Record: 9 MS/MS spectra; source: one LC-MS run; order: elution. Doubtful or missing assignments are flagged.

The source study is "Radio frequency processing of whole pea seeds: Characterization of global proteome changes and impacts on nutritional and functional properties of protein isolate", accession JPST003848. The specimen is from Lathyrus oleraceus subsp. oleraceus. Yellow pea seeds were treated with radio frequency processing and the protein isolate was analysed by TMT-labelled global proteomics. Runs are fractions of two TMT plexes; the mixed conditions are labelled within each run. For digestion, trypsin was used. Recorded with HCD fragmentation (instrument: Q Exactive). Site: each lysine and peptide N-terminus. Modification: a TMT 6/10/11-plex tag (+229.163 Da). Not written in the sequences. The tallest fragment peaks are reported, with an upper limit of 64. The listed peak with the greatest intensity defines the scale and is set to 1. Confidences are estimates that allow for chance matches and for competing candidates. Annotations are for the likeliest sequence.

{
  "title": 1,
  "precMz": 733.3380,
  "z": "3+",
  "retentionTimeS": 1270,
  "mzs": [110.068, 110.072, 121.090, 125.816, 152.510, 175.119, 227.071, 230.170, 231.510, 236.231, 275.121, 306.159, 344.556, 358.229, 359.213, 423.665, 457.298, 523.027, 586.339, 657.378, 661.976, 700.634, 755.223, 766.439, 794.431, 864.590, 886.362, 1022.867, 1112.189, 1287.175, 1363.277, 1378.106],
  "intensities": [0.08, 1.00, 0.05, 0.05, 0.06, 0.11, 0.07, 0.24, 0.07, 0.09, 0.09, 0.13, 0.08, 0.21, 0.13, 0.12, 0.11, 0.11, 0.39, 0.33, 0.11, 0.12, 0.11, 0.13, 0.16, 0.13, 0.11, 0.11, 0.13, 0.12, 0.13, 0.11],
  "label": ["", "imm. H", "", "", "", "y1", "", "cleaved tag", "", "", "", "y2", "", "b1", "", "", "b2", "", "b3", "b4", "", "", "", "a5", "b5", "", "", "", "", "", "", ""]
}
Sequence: QVEAHHYCGHQNEEMR with an M+1 precursor 0.85; alternatively another sequence or form 0.15

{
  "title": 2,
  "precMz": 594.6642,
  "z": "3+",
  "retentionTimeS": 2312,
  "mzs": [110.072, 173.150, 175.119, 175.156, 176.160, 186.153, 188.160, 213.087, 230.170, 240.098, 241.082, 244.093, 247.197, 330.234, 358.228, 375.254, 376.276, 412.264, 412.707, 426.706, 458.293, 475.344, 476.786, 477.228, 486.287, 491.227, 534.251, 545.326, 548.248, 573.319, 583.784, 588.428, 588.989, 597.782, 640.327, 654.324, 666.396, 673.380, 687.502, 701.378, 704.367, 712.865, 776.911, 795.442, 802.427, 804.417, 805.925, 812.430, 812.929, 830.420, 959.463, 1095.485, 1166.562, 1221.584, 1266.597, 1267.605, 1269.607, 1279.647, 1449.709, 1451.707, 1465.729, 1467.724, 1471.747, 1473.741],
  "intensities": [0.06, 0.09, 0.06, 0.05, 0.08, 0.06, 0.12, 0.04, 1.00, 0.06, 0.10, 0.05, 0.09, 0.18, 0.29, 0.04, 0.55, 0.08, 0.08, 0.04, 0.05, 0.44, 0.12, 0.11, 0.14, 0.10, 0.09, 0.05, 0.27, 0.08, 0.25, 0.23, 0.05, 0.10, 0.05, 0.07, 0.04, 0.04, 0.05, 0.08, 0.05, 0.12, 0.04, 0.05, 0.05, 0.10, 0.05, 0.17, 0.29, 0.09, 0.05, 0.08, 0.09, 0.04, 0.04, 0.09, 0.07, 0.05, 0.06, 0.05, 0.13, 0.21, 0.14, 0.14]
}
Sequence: no confident match

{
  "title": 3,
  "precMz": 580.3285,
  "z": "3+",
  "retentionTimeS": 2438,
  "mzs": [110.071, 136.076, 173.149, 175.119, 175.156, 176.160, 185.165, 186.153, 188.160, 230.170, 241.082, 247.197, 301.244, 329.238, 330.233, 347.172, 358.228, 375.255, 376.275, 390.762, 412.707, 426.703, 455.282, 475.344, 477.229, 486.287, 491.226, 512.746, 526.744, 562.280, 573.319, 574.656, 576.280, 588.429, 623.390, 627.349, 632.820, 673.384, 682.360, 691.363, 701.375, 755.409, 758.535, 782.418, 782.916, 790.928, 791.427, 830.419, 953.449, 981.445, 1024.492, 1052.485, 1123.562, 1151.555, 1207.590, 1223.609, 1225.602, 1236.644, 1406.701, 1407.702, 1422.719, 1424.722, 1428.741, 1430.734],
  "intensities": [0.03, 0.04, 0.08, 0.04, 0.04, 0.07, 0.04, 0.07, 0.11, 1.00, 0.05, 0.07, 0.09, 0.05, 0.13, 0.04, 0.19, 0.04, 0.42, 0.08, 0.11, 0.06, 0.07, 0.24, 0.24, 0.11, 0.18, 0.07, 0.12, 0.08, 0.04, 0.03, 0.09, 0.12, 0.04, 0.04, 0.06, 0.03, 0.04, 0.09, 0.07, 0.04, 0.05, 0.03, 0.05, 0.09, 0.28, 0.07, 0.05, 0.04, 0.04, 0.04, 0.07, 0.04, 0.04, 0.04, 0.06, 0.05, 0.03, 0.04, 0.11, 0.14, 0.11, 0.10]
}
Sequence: not identified

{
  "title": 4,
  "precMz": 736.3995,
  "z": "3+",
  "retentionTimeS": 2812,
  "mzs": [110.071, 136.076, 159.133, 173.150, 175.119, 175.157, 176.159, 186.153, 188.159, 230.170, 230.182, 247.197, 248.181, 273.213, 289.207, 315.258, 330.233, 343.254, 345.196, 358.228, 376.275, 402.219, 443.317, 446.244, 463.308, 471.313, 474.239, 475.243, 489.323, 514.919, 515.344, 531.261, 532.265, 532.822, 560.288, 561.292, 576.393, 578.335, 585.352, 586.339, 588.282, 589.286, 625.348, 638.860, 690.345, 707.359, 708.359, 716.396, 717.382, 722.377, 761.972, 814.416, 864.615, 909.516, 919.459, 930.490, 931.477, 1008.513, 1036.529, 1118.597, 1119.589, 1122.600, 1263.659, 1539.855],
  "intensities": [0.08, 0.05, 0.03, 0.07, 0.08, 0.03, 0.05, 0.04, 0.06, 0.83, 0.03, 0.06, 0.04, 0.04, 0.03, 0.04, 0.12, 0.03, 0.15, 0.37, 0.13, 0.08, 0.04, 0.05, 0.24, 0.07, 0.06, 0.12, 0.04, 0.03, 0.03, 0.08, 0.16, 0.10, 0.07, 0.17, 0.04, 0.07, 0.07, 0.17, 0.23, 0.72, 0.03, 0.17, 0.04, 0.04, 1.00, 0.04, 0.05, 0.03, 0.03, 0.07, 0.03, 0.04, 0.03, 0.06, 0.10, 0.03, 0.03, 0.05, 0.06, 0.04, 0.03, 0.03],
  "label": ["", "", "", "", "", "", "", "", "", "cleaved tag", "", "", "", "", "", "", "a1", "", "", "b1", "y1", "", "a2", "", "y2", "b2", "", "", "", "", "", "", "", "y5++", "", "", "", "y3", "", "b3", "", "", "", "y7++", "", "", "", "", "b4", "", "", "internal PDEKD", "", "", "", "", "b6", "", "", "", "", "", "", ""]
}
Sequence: QLN(deam)MVDPDEKDSK 0.95

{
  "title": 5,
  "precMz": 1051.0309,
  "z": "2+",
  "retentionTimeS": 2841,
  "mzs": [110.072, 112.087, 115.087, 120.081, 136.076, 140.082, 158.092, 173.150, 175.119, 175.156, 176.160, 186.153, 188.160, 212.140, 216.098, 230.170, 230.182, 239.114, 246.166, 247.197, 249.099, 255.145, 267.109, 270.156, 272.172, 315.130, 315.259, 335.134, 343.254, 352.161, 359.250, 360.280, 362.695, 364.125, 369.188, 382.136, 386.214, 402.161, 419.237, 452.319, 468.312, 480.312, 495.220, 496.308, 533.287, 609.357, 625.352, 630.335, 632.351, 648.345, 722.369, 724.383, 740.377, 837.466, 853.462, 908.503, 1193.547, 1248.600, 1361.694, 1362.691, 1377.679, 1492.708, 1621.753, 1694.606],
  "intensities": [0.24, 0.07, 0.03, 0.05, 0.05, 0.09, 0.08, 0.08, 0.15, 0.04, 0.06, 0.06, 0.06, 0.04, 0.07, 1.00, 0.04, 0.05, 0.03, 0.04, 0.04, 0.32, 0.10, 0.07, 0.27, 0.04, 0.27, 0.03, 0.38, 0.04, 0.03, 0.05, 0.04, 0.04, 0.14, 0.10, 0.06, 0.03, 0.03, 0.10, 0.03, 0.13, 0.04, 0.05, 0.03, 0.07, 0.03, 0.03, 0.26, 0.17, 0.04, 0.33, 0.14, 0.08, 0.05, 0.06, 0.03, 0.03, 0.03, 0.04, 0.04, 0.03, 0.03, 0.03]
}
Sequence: none found

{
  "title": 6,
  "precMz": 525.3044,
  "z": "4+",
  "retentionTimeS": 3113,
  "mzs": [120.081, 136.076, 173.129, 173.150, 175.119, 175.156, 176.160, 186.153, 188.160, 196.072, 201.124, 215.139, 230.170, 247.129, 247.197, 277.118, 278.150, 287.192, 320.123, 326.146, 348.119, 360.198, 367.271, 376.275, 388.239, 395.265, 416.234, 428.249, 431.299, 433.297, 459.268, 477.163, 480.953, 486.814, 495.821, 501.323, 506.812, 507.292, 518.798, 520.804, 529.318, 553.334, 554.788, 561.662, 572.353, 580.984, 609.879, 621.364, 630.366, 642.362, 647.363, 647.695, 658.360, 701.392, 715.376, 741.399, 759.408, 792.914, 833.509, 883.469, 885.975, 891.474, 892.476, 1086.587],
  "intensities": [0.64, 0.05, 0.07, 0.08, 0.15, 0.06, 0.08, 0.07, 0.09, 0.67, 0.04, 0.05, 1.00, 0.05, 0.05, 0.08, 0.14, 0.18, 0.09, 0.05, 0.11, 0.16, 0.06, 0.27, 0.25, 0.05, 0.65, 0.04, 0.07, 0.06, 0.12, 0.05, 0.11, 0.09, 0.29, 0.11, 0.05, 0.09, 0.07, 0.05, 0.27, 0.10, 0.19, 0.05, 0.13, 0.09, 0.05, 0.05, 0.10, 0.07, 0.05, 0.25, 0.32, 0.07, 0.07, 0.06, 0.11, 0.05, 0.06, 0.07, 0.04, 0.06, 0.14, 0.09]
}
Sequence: no confident match

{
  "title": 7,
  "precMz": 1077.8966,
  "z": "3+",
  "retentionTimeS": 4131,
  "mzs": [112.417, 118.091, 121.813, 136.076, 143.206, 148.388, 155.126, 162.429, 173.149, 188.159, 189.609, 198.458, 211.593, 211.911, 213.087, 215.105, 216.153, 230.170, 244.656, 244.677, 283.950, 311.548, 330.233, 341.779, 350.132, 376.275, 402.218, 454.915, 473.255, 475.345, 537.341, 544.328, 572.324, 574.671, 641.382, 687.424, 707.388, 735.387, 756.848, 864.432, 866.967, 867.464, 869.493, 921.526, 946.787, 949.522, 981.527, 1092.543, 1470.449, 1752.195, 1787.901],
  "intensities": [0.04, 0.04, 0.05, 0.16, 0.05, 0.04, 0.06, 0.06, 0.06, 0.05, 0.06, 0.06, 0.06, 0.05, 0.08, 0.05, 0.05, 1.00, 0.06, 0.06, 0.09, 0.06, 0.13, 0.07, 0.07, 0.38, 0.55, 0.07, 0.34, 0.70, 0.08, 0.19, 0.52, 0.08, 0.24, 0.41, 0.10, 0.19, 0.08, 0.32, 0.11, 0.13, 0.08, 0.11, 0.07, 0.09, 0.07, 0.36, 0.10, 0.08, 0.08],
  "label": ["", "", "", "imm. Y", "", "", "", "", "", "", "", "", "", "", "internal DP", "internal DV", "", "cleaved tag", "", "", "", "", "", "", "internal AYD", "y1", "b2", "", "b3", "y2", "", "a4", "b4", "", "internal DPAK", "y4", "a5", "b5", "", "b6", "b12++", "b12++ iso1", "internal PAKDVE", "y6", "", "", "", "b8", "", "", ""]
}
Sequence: GDAVYEIDPAKDVEAYDAYPDVK with an M+1 precursor 0.99

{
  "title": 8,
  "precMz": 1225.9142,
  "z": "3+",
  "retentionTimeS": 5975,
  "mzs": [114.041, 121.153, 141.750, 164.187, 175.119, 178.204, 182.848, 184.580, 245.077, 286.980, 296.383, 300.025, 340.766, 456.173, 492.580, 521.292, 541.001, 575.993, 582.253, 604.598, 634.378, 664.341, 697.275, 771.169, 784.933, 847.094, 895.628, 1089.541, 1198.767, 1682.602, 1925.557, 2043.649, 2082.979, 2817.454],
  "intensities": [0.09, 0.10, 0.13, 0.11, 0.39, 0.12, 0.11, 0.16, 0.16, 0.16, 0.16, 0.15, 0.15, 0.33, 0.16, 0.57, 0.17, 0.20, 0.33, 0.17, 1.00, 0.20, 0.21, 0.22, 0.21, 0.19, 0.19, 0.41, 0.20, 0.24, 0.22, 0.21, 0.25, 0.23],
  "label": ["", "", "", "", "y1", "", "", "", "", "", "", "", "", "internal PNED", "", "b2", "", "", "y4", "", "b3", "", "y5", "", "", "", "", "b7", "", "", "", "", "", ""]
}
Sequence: YQLPNEDLDSLISVTTDEDLENMIDEYDR with an M+1 precursor 0.50; alternatively YQLPNEDLDALITVTTDEDVENM(ox)IDEYDR with an M+1 precursor 0.05; alternatively another sequence or form 0.45

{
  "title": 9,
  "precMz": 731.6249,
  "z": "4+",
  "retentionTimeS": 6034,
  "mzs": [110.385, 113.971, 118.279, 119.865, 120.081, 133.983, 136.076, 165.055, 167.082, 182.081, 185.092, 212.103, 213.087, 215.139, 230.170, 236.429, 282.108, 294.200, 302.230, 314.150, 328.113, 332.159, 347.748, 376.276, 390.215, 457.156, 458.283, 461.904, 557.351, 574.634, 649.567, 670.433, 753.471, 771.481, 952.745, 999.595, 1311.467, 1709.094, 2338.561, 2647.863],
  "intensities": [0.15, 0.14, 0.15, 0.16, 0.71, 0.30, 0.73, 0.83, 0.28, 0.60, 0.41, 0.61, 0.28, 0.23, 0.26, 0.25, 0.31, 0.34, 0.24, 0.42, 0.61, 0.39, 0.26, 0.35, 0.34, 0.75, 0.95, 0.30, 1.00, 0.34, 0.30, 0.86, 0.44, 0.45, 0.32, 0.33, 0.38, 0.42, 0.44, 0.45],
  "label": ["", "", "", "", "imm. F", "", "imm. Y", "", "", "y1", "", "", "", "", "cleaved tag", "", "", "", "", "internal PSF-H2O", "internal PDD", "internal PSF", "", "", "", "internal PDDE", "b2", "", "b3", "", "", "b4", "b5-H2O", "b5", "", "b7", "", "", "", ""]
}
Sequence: VEVITLDTTDPSFLTPNVPDDEIY with an M+1 precursor 0.90